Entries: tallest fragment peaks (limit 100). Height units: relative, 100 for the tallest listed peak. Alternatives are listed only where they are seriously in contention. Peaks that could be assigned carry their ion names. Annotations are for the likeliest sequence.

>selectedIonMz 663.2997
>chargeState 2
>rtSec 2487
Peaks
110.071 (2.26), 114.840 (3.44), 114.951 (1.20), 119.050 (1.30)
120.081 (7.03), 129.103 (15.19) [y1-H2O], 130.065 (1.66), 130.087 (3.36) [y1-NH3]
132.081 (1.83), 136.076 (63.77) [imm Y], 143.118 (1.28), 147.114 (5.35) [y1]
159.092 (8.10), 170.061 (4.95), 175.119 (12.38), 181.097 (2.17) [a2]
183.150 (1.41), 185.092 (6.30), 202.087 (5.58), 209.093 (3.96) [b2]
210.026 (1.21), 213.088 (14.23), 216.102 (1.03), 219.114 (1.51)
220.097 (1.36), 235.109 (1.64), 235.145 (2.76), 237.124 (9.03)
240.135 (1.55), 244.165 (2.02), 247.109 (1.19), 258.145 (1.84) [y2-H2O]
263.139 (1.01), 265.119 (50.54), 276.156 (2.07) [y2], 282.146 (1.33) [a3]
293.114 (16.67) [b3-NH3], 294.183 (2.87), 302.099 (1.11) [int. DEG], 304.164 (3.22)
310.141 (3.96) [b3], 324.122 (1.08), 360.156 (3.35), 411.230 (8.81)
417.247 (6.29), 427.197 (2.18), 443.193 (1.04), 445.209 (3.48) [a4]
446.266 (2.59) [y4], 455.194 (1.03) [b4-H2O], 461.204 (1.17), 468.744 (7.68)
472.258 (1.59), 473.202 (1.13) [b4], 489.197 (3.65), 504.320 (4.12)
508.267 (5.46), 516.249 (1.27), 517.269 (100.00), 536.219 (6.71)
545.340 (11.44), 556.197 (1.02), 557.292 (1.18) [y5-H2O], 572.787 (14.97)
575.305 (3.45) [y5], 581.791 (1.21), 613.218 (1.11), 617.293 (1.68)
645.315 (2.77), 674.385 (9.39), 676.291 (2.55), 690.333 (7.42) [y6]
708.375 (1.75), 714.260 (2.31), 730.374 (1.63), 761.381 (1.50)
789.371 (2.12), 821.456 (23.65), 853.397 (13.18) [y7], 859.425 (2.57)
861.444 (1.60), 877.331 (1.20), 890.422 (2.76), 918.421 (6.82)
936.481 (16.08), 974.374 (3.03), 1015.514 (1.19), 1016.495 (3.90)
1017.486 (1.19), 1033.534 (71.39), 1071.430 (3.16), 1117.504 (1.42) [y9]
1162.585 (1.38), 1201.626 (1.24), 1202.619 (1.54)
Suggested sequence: [Gln->pyro-Glu]-QPTYYDEGLEK
Posterior probability: 0.99
Modifications: cyclisation to pyroglutamate on the N-terminus
Calculated monoisotopic mass: 1324.5823 Da
Precursor mass error: +1.9 ppm
Neutral mass: 1324.585 Da
Residues whose order the peaks leave open: Q1-P2, G8-L9

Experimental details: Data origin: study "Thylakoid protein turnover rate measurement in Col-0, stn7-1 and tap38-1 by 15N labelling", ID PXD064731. Sample source (organism): Arabidopsis thaliana. Recorded for this sample: strain: Col-0; genotype: wild type; treatment: 15N metabolic labelling. Protein digestion was performed with trypsin. Acquisition: HCD on Orbitrap Exploris 240.